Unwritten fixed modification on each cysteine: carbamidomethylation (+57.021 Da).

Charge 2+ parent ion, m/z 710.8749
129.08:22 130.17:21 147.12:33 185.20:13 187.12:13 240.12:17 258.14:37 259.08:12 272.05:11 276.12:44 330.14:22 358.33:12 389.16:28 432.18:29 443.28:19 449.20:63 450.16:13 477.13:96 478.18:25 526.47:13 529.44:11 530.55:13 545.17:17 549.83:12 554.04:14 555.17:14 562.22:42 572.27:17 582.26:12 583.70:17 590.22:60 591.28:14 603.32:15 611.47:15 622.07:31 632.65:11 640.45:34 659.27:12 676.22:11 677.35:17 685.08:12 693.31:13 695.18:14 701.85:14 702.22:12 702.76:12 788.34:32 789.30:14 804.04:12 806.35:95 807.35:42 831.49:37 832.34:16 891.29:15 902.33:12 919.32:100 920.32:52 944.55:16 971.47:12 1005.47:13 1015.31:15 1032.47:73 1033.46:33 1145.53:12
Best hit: (pyro)-QNNHISELLLEK - 0.99
Modifications: cyclisation to pyroglutamate on the N-terminus
Elemental formula: C62H101N17O21
Theoretical neutral mass: 1419.7358 Da
Mass error: -0.4 ppm
Matched intensity: 65%
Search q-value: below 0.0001
Observed mass: 1419.735 Da
Peak annotations:
129.08 22 y1-H2O+
130.17 21 none
147.12 33 y1+
185.20 13 none
187.12 13 none
240.12 17 none
258.14 37 y2-H2O+
259.08 12 none
272.05 11 none
276.12 44 y2+
330.14 22 none
358.33 12 none
389.16 28 y3+
432.18 29 none
443.28 19 none
449.20 63 a4+
450.16 13 none
477.13 96 b4+
478.18 25 b4+ 13C
526.47 13 none
529.44 11 none
530.55 13 none
545.17 17 none
549.83 12 none
554.04 14 none
555.17 14 none
562.22 42 a5+
572.27 17 b5-H2O+
582.26 12 none
583.70 17 none
590.22 60 b5+
591.28 14 b5+ 13C
603.32 15 none
611.47 15 none
622.07 31 none
632.65 11 none
640.45 34 none
659.27 12 b6-H2O+
676.22 11 none
677.35 17 b6+
685.08 12 none
693.31 13 none
695.18 14 none
701.85 14 precursor-H2O++
702.22 12 none
702.76 12 none
788.34 32 b7-H2O+
789.30 14 none
804.04 12 none
806.35 95 b7+
807.35 42 b7+ 13C
831.49 37 y7+
832.34 16 y7+ 13C
891.29 15 none
902.33 12 b8-NH3+
919.32 100 b8+
920.32 52 b8+ 13C
944.55 16 y8+
971.47 12 none
1005.47 13 none
1015.31 15 none
1032.47 73 b9+
1033.46 33 b9+ 13C
1145.53 12 b10+

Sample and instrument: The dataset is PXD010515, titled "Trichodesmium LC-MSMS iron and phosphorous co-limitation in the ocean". The sample was prepared from Trichodesmium erythraeum IMS101. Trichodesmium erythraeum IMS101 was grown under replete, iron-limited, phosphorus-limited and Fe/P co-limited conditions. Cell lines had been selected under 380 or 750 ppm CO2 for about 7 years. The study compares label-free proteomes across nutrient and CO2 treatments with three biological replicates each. Experimental condition: strain: IMS101. The digesting enzyme was trypsin. The measurements were made on Orbitrap Fusion. Low-resolution MS/MS; allow 0.5 m/z on fragment masses.